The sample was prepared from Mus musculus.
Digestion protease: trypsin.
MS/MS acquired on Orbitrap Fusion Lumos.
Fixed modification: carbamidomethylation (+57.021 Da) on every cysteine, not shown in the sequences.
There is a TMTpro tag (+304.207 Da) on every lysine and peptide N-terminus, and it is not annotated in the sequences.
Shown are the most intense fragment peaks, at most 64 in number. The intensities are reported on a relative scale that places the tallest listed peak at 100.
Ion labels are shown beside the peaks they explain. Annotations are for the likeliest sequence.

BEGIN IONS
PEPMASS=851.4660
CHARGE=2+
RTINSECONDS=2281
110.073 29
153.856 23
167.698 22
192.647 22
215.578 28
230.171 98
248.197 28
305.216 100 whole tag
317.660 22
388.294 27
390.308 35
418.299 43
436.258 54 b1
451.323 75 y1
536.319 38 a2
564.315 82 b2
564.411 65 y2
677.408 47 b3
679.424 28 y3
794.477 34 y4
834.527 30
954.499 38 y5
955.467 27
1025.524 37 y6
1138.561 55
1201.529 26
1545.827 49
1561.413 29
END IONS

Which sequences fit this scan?
- MQLACDDLK	99%

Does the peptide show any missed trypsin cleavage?
It has none.